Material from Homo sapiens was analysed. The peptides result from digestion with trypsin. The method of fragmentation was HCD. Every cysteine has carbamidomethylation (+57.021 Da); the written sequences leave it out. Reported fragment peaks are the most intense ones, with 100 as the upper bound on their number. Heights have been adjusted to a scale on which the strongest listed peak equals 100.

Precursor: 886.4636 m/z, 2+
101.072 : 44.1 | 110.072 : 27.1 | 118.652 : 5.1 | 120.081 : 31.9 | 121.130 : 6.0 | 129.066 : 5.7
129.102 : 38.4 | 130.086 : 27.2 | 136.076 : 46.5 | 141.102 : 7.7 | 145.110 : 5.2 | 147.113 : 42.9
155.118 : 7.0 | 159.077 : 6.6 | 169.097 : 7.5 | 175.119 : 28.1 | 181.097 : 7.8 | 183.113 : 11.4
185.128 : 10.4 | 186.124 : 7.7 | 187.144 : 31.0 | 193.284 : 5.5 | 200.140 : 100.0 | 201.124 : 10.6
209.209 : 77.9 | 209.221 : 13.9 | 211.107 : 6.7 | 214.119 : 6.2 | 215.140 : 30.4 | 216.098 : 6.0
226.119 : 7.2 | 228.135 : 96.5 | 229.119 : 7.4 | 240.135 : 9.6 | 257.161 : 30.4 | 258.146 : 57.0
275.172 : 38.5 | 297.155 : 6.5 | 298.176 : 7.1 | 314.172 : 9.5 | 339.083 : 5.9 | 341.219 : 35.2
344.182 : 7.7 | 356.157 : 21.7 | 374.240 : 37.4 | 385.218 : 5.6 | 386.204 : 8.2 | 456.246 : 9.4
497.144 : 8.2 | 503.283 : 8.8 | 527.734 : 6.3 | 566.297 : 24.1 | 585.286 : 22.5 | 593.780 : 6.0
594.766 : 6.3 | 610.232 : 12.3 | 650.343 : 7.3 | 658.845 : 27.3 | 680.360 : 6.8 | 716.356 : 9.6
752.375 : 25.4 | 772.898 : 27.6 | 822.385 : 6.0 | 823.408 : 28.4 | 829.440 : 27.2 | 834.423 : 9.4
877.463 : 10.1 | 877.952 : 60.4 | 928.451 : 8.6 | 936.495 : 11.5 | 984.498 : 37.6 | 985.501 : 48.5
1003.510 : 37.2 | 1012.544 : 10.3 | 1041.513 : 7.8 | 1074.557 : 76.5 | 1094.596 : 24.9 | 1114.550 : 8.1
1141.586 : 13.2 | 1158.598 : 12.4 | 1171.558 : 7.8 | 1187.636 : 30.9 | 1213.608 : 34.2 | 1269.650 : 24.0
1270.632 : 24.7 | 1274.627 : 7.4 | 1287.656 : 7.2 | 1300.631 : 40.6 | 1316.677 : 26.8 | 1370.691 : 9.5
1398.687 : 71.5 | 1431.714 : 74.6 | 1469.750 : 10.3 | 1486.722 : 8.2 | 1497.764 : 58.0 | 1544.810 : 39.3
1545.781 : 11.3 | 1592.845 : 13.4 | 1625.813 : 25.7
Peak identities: a2 = 200.140; b2 = 228.135; y9 = 1074.557; y12 = 1431.714; b12 = 1398.687; precursor-NH3++ = 877.952; b13 = 1497.764; y2-NH3 = 258.146; y8-H2O = 985.501; immonium Q = 101.072; y1 = 147.113; y13 = 1544.810; y2 = 275.172; y1-H2O = 129.102; y3 = 374.240; y8 = 1003.510; b3 = 341.219; y10 = 1187.636; y2-H2O = 257.161; y13++ = 772.898; y11++ = 658.845; y1-NH3 = 130.086; y14++ = 829.440; y11 = 1316.677; b14 = 1625.813; b7-NH3 = 752.375; b11 = 1269.650; b5 = 585.286; b10 = 1141.586; internal LD-CO = 201.124; internal IA = 185.128; b9 = 1012.544; precursor-H2O++ = 877.463; y12++ = 716.356; internal EIA = 314.172; a12 = 1370.691; b4 = 456.246; y4 = 503.283; internal LD = 229.119; b6-H2O = 680.360; b2-NH3 = 211.107; internal AS = 159.077
Best hit: NLLDEIASREQEVQK [0.99]
Modified residues: none | Chemical formula: C74H126N22O28 | Precursor mass error: +0.8 ppm | Cleavages seen: 13 of 14 | Organism: Homo sapiens | Observed mass: 1770.913 Da